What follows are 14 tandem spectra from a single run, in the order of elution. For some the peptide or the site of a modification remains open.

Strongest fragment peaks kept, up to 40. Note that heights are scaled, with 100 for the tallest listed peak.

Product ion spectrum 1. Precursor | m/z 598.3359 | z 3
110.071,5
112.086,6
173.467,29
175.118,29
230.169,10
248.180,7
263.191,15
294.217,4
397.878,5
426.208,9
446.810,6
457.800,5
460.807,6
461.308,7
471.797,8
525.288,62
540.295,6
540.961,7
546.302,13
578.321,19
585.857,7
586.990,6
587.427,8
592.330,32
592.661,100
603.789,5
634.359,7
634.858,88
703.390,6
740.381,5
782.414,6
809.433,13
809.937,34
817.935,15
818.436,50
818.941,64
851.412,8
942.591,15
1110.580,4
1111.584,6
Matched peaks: none made
Proposed peptide: no reliable match

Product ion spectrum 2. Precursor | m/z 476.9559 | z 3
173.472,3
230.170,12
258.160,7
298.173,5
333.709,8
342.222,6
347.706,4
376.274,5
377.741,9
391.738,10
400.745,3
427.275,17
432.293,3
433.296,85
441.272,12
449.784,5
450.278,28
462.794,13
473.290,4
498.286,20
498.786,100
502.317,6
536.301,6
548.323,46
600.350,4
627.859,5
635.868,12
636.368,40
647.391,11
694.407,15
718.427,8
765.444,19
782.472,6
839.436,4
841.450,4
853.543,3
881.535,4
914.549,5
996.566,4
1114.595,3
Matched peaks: y1 +K[+229.1629] at 376.274, y2 +G at 433.296, y3 +N[+0.9840] at 548.323, y4 +V at 647.391, y5 +A at 718.427, y7 +PV at 914.549, b2++ +[+229.1629]-ER at 258.160, b5 +PVA at 782.472, b5++ at 391.738, b6 +V at 881.535, b6++ at 441.272, b7 +N[+0.9840] at 996.566, b7++ at 498.786, b2-NH3 at 498.286, b3-NH3++ at 298.173, b4-NH3 at 694.407, b4-NH3++ at 347.706, b5-NH3 at 765.444, a6 at 853.543, whole tag at 230.170
Proposed peptide: [+229.1629]-ERPVAVN[+0.9840]GK[+229.1629]
Reliability: 98%
Not ruled out: none found
Modifications: a TMT 6/10/11-plex tag on the N-terminus, deamidation on N7 and a TMT 6/10/11-plex tag on K9
Calculated mass: 1427.8502 Da
Source protein: dihydrolipoyllysine-residue succinyltransferase (CTHT_0048180, G0SAX9)

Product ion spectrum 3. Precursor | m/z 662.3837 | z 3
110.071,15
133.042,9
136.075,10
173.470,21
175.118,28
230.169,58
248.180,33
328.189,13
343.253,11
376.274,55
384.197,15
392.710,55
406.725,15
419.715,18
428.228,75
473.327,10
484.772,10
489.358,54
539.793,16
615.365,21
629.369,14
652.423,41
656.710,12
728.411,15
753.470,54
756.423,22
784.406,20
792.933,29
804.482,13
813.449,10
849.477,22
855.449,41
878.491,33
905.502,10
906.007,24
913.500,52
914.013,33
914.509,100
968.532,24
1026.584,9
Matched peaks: y1 +R at 175.118, y6 at 813.449, y8++ +SK[+229.1629] at 629.369, b1 +[+229.1629]-L at 343.253, b4 +QQE at 728.411, b9++ at 792.933, b10++ +I at 849.477, precursor-NH3+++ at 656.710, whole tag at 230.169
Proposed peptide: [+229.1629]-LQQESK[+229.1629]PE[+57.0215]EILR
Reliability: 25%
Not ruled out: [+229.1629]-LQQESK[+229.1629]PEE[+57.0215]ILR (25%); [+229.1629]-LQQE[+57.0215]SK[+229.1629]PEEILR (10%); none of these (40%)

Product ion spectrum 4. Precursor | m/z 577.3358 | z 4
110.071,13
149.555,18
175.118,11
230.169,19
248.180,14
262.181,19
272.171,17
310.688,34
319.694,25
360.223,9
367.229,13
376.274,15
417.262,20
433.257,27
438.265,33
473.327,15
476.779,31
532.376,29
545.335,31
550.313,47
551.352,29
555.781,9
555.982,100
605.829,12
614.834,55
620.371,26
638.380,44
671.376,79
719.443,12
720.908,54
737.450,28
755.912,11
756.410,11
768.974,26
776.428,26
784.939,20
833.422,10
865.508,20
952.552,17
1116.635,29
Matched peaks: y1 +R at 175.118, y2 +K[+229.1629] at 532.376, y6 at 952.552, y6++ at 476.779, y7++ +F at 550.313, y8++ +E at 614.834, y9++ +I at 671.376, y10++ +V at 720.908, y11++ +Q at 784.939, b1 +[+229.1629]-H at 367.229, b2 +A at 438.265, b3 +I at 551.352, b4 +S at 638.380, b4++ at 319.694, b5 +V at 737.450, b6 +Q at 865.508, b6++ at 433.257, y8-H2O++ at 605.829, y11-NH3++ at 776.428, b4-H2O at 620.371, b4-H2O++ at 310.688, b5-H2O at 719.443, b5-H2O++ at 360.223, Imm-H at 110.071, whole tag at 230.169
Proposed peptide: [+229.1629]-HAISVQVIEFPAHDK[+229.1629]R as its M+1 isotope
Reliability: 99%
Not ruled out: none found
Modifications: a TMT 6/10/11-plex tag on the N-terminus and a TMT 6/10/11-plex tag on K15
Calculated mass: 2304.3108 Da
Source protein: Carbamoyl phosphate synthase arginine-specific large chain, mitochondrial (CTHT_0009410, G0S0B3)

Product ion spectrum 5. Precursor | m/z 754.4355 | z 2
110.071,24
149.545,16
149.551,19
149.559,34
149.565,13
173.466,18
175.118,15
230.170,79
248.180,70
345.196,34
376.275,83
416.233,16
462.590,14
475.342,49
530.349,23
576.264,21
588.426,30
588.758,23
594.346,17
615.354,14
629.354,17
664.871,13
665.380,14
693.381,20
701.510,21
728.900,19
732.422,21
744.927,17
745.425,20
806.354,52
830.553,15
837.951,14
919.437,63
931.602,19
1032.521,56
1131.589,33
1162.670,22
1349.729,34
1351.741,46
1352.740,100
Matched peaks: y1 +K[+229.1629] at 376.275, y2 +V at 475.342, y3 +I at 588.426, y4 +L at 701.510, y5 +E at 830.553, y6 +T at 931.602, y8 +AC[+57.0215] at 1162.670, b1 +[+229.1629]-D at 345.196, b2 +A at 416.233, b3 +C[+57.0215] at 576.264, b5 +TE at 806.354, b6 +L at 919.437, b7 +I at 1032.521, b8 +V at 1131.589, precursor-H2O++ at 744.927, precursor-NH3++ at 745.425, whole tag at 230.170
Proposed peptide: [+229.1629]-DAC[+57.0215]TELIVK[+229.1629] as its M+1 isotope
Reliability: 99%
Not ruled out: none found
Modifications: a TMT 6/10/11-plex tag on the N-terminus, carbamidomethylation on C3 and a TMT 6/10/11-plex tag on K9
Calculated mass: 1505.8529 Da
Source protein: Nitrate reductase [NADPH] (CTHT_0018340, G0S2S8)

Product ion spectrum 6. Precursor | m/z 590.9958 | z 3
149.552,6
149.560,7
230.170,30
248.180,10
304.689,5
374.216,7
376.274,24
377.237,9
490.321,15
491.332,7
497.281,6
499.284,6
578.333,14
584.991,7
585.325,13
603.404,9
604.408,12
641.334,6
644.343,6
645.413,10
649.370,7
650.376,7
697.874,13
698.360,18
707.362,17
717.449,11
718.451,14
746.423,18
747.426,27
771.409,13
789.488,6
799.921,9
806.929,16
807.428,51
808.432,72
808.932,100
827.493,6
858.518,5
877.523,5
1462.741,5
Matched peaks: none made
Proposed peptide: unknown

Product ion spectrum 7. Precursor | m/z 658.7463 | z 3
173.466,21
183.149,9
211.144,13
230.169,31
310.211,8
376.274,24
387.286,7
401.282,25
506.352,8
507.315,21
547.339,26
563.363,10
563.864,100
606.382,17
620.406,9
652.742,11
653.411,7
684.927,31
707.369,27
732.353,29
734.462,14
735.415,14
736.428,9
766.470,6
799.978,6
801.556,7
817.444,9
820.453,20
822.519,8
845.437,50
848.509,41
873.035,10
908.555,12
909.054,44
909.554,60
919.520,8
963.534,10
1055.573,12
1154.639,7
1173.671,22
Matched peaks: y1 +K[+229.1629] at 376.274, y2 +M at 507.315, y3 +V at 606.382, y5 +IE at 848.509, y6 +D at 963.534, y8 +PL at 1173.671, b3 +[+229.1629]-TLK[+229.1629] at 801.556, b3++ at 401.282, b5++ +PL at 506.352, b6++ +D at 563.864, b7++ +I at 620.406, b8++ +E at 684.927, b9++ +V at 734.462, b10++ +M at 799.978, precursor-H2O+++ at 652.742, PL-CO internal at 183.149, PL internal at 211.144, whole tag at 230.169
Proposed peptide: [+229.1629]-TLK[+229.1629]PLDIEVMK[+229.1629]
Reliability: 99%
Not ruled out: none found
Modifications: a TMT 6/10/11-plex tag on the N-terminus, a TMT 6/10/11-plex tag on K3 and a TMT 6/10/11-plex tag on K11
Calculated mass: 1973.2204 Da
Source protein: Putative GTP binding protein (CTHT_0061230, G0SF92)

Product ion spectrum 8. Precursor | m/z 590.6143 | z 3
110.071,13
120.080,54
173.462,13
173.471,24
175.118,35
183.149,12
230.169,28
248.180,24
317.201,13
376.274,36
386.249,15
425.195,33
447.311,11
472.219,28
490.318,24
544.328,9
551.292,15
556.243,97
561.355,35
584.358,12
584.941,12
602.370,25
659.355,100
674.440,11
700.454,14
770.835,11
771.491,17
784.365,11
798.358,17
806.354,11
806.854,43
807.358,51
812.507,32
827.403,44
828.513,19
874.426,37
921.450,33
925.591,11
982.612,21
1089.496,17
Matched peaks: y1 +R at 175.118, y4 +TFQ at 551.292, y6 +FE at 827.403, y8++ +FD[+21.9819] at 556.243, b1 +[+229.1629]-S at 317.201, b4 +IGG at 544.328, b5 +D at 659.355, precursor-NH3+++ at 584.941, Imm-F at 120.080, whole tag at 230.169
Proposed peptide: [+229.1629]-SIGGDFDFETFQR with a sodium ion in place of a proton (+21.982 Da); the site is not settled
Reliability: 90%
Not ruled out: none found
Source protein: Calmodulin (CTHT_0036700, G0S7L0)

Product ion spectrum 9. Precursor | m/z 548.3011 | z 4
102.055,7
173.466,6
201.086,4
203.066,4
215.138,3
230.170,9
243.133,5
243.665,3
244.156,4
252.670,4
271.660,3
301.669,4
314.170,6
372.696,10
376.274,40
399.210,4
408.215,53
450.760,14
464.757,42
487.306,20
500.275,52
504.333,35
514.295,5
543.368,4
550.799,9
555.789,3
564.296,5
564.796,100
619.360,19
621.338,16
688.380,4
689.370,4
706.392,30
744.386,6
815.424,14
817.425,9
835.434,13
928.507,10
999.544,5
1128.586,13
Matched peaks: y1 +K[+229.1629] at 376.274, y2 +Q at 504.333, y2++ at 252.670, y3 +D at 619.360, y4 +S at 706.392, y5 +E at 835.434, b2 +[+229.1629]-FH at 514.295, b4 +TE at 744.386, b4++ at 372.696, b5 +A at 815.424, b5++ at 408.215, b6 +L at 928.507, b6++ at 464.757, b7 +A at 999.544, b7++ at 500.275, b8 +E at 1128.586, b8++ at 564.796, b9++ +L at 621.338, y2-NH3 at 487.306, y2-NH3++ at 244.156, y3-NH3++ at 301.669, y4-H2O at 688.380, y4-NH3 at 689.370, y5-H2O at 817.425, b5-H2O++ at 399.210, b8-H2O++ at 555.789, EA internal at 201.086, SD internal at 203.066, EL-CO internal at 215.138, EL internal at 243.133, EAL internal at 314.170, Imm-E at 102.055, whole tag at 230.170
Proposed peptide: [+229.1629]-FHTEALAELLESDQK[+229.1629] as its M+1 isotope
Reliability: 99%
Not ruled out: none found
Modifications: a TMT 6/10/11-plex tag on the N-terminus and a TMT 6/10/11-plex tag on K15
Calculated mass: 2188.1781 Da
Source protein: Eukaryotic peptide chain release factor subunit 1-like protein (CTHT_0023060, G0S4P5)

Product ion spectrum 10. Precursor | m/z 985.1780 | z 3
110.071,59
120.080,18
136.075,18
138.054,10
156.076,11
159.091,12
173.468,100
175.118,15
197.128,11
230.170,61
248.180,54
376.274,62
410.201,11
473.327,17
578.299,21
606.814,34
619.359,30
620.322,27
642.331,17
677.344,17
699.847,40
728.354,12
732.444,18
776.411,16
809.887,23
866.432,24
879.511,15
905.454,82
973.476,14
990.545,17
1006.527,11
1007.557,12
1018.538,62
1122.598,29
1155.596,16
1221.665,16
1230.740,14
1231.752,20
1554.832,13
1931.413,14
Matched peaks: y1 +K[+229.1629] at 376.274, y3 +QD at 619.359, y4 +I at 732.444, y5 +F at 879.511, y7 +DQ at 1122.598, y8 +V at 1221.665, y11 +GYL at 1554.832, b4 at 620.322, b5 +G at 677.344, b6 +V at 776.411, b7 +E at 905.454, b8 +I at 1018.538, b9 +H at 1155.596, b9++ at 578.299, b10++ +G at 606.814, b11++ +A at 642.331, b12++ +N[+0.9840] at 699.847, b13++ +G at 728.354, b14++ +Y at 809.887, b15++ +L at 866.432, b17++ +VD at 973.476, y6-NH3 at 990.545, Imm-H at 110.071, Imm-F at 120.080, Imm-Y at 136.075, whole tag at 230.170
Proposed peptide: [+229.1629]-AGFDGVEIHGAN[+0.9840]GYLVDQFIQDK[+229.1629] as its M+1 isotope
Reliability: 90%
Not ruled out: none found
Modifications: a TMT 6/10/11-plex tag on the N-terminus, deamidation on N12 and a TMT 6/10/11-plex tag on K23
Calculated mass: 2951.5071 Da
Source protein: NADH:flavin oxidoreductase/NADH oxidase N-terminal domain-containing protein (CTHT_0036370, G0S7C6)

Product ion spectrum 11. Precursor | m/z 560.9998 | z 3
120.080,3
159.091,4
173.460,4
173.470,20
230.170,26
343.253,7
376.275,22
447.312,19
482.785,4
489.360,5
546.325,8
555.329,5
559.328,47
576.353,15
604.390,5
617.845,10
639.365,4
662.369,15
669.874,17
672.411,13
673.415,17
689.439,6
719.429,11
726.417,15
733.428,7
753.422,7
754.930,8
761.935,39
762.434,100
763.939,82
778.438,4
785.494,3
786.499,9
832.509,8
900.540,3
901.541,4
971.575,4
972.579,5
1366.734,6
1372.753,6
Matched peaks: none made
Proposed peptide: not identified

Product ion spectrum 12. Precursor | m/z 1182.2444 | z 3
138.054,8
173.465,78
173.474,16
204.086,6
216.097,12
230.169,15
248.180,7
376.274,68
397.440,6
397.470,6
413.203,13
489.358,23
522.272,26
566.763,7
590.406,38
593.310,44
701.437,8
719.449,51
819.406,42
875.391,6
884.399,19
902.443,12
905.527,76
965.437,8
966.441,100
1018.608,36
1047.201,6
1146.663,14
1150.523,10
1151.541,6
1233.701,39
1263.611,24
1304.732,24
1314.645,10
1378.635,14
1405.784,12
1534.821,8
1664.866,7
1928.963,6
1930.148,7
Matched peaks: y1 +K[+229.1629] at 376.274, y2 +L at 489.358, y3 +T at 590.406, y4 +E at 719.449, y5 +W at 905.527, y6 +L at 1018.608, y7 +Q at 1146.663, y8 +S at 1233.701, y9 +A at 1304.732, y10 +T at 1405.784, y11 +E at 1534.821, b2 +[+229.1629]-YE at 522.272, b3 +A at 593.310, b5 +PE at 819.406, b6 +M[+15.9949] at 966.441, b8 +PS at 1150.523, b9 +I at 1263.611, b10 +D at 1378.635, y4-H2O at 701.437, b6-CH4SO at 902.443, b10-CH4SO at 1314.645, SQ internal at 216.097, PSID internal at 413.203, whole tag at 230.169
Proposed peptide: [+229.1629]-YEAPEM[+15.9949]PSIDSSQSLEETASQLWETLK[+229.1629] as its M+1 isotope
Reliability: 80%
Not ruled out: [+229.1629]-YEAPEM[+15.9949]PSIDSSQ[+0.9840]SLEETASQLWETLK[+229.1629] (10%)
Source protein: Pre-mRNA-splicing factor SPF27 (CTHT_0052340, G0SDM8)

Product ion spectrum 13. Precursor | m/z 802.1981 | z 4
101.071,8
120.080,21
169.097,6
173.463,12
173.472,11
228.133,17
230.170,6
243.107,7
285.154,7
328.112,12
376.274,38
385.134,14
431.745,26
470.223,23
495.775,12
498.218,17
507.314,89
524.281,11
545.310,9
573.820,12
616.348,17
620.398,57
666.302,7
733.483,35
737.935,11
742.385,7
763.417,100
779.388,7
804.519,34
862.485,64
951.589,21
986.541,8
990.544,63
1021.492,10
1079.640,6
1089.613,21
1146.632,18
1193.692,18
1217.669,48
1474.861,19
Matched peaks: y1 +K[+229.1629] at 376.274, y2 +M at 507.314, y3 +I at 620.398, y4 +L at 733.483, y5 +A at 804.519, y6 +F at 951.589, y7 +Q at 1079.640, y8 +N at 1193.692, y11 +PAI at 1474.861, y11++ at 737.935, b4 at 616.348, b5 +F at 763.417, b6 +V at 862.485, b7 +Q at 990.544, b8 +V at 1089.613, b9 +G at 1146.632, b10 +A at 1217.669, PA internal at 169.097, VQ internal at 228.133, NQ internal at 243.107, QVG internal at 285.154, PAINQ internal at 524.281, Imm-Q at 101.071, Imm-F at 120.080, whole tag at 230.170
Proposed peptide: [+229.1629]-LDGTFVQVGAP[+15.9949]DDGLPAINQFALIMK[+229.1629] as its M+1 isotope
Reliability: 90%
Not ruled out: none found
Modifications: a TMT 6/10/11-plex tag on the N-terminus, oxidation on P11 and a TMT 6/10/11-plex tag on K26
Calculated mass: 3203.7306 Da
Source protein: alcohol dehydrogenase (NADP(+)) (CTHT_0000590, G0RYU3)

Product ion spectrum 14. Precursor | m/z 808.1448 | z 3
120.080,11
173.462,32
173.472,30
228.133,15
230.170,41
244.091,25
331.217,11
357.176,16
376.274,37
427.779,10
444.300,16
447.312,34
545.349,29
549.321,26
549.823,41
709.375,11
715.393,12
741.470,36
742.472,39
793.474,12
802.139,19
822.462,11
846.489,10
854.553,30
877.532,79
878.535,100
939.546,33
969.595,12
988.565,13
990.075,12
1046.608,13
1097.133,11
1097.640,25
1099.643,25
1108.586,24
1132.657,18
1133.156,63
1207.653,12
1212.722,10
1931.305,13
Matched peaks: none made
Proposed peptide: not identified

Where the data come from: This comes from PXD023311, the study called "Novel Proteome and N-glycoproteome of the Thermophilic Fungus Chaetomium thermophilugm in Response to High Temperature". This one is from Thermochaetoides thermophila. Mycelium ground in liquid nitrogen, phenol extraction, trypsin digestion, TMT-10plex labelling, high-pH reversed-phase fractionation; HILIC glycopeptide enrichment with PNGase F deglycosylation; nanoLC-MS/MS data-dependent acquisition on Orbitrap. Sample details: strain: CGMCC 3.17990; material: mycelium; medium: CCM medium; time: 3 days growth; temperature: 30, 50 and 55 °C mixed in one TMT set; fraction: 14. For digestion, trypsin was used. Spectra from Q Exactive Plus, fragmentation method HCD.